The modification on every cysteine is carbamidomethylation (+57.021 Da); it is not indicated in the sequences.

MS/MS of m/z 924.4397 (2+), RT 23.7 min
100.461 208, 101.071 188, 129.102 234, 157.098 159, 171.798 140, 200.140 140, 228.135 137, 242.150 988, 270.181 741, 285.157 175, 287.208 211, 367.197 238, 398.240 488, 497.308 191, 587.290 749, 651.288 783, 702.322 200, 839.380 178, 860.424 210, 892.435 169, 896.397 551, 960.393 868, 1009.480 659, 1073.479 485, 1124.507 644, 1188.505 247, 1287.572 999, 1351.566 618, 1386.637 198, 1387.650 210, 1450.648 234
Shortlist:
#1 GVIQVYDLGHDGQGM(ox)SR [very strong]
Modified residues: oxidation on M15
Molecular formula: C77H122N24O27S
Precursor mass error: +0.9 ppm
Share of listed intensity explained: 90%
Cleavages seen: 8 of 16
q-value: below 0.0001
From protein: Nuclear pore complex protein Nup155 (Nup155, Q99P88)
Location: 298-314
Protein's organism: Mus musculus
Stretches of unproven order: G1-V2, G9-D11, G12-R17
Annotated peaks: 101.071 (imm Q), 129.102 (a2), 157.098 (b2), 200.140 (internal QV-CO), 228.135 (internal QV), 242.150 (internal IQ), 270.181 (b3), 398.240 (b4), 497.308 (b5), 587.290 (y6-CH4SO), 651.288 (y6), 702.322 (y7-CH4SO), 839.380 (y8-CH4SO), 892.435 (precursor-CH4SO++), 896.397 (y9-CH4SO), 960.393 (y9), 1009.480 (y10-CH4SO), 1073.479 (y10), 1124.507 (y11-CH4SO), 1188.505 (y11), 1287.572 (y12-CH4SO), 1351.566 (y12), 1386.637 (y13-CH4SO), 1387.650 (y13-CH4SO isotope), 1450.648 (y13)

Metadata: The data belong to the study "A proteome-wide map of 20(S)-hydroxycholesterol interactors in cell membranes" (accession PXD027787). Organism(s): Mus musculus. Sample conditions: strain: NIH3T3; material: cell lysate; extract: biotinylated 20(S)-hydroxycholesterol probe pulldown. Cleaved with trypsin. The fragments were produced by HCD.